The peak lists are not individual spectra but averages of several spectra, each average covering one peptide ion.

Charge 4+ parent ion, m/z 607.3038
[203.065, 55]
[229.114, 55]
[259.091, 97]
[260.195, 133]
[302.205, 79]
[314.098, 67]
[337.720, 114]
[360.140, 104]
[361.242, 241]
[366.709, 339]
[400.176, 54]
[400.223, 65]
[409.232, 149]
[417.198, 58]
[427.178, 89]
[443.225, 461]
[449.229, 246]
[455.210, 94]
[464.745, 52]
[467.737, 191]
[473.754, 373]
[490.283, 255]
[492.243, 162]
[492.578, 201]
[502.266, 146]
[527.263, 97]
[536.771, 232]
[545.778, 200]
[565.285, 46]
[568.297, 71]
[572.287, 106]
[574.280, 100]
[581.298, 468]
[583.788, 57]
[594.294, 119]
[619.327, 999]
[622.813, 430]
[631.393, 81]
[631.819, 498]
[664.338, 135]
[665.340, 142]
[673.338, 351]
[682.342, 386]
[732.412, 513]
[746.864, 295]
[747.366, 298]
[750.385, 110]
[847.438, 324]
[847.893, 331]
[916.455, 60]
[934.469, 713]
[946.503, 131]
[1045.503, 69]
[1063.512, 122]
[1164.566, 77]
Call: LKKGGFADEGSATTESDIEETLK [firm, 99%]
Calculated monoisotopic mass: 2425.1860 Da | Explained intensity: 80% | Bonds covered: 15 of 22 | Organism: Zea mays | Residues the ladder does not order: L1-F6, A7-D8, L22-K23
Fragment ions:
* 260.195 = y2 +LK
* 361.242 = y3 +T
* 490.283 = y4 +E
* 619.327 = y5 +E
* 732.412 = y6 +I
* 366.709 = y6++
* 847.438 = y7 +D
* 934.469 = y8 +S
* 467.737 = y8++
* 1063.512 = y9 +E
* 1164.566 = y10 +T
* 631.393 = b6
* 409.232 = b8++ +AD
* 946.503 = b9 +E
* 473.754 = b9++
* 502.266 = b10++ +G
* 545.778 = b11++ +S
* 581.298 = b12++ +A
* 631.819 = b13++ +T
* 682.342 = b14++ +T
* 746.864 = b15++ +E
* 527.263 = b16+++ +S
* 847.893 = b17++ +D
* 916.455 = y8-H2O
* 1045.503 = y9-H2O
* 574.280 = y10-NH3++
* 400.223 = b8-H2O++
* 464.745 = b9-H2O++
* 536.771 = b11-H2O++
* 572.287 = b12-H2O++
* 622.813 = b13-H2O++
* 673.338 = b14-H2O++
* 203.065 = internal SD
* 229.114 = internal DI
* 259.091 = internal EE
* 360.140 = internal EET
* 747.366 = b15++ isotope

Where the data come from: Sample: Zea mays. Fragmentation was carried out by CID.